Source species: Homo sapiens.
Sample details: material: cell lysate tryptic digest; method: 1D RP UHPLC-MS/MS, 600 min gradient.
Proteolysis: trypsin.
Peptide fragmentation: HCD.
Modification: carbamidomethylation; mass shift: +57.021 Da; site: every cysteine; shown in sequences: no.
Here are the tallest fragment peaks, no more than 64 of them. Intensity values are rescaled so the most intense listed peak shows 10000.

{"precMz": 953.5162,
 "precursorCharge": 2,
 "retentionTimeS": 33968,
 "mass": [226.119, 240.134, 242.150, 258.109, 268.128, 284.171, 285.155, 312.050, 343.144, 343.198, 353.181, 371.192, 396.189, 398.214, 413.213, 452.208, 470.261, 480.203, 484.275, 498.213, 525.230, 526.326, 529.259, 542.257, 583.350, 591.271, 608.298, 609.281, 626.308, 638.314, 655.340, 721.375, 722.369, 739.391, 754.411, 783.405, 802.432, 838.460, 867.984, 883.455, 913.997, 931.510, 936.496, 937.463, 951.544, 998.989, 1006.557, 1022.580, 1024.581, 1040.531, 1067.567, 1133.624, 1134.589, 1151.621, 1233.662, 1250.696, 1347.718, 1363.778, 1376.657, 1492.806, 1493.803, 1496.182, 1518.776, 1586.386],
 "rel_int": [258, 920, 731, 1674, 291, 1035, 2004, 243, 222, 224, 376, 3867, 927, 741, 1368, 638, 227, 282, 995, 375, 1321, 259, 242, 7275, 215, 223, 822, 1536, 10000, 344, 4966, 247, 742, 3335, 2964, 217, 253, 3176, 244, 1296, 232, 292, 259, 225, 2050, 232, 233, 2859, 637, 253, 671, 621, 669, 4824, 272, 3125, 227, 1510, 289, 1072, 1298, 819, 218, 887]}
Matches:
1) [+43.0058]-QIQELVEAIVLPMNHK picked at isotope +1 (very likely)
Mods: carbamylation on the N-terminus; Matched intensity: 88%; Bond coverage: 13 of 15; Observed mass: 1905.018 Da (M+1 peak); Order not shown by the fragments: Q1-I2, H15-K16
Fragment matches: y2 284.17, y3 398.21, y4 529.26, y5 626.31, y6 739.39, y7 838.46, y8 951.54, y9 1022.58, y10 1151.62, y11 1250.70, y12 1363.78, y13 1492.81, b2 285.16, b3 413.21, b4 542.26, b5 655.34, b6 754.41, b7 883.46, b9 1067.57, y5-NH3 609.28, y6-NH3 722.37, y10-H2O 1133.62, y10-NH3 1134.59, y11-NH3 1233.66, y14-NH3 2+ 802.43, b2-NH3 268.13, b3-NH3 396.19, b4-NH3 525.23, b5-NH3 638.31, b8-NH3 937.46, int(IQ) 242.15, int(QE) 258.11, int(PMN) 343.14, int(IQE-H2O) 353.18, int(IQE) 371.19, int(QELV) 470.26, int(PMNH) 480.20, int(IQEL) 484.28, y13 isotope 1493.80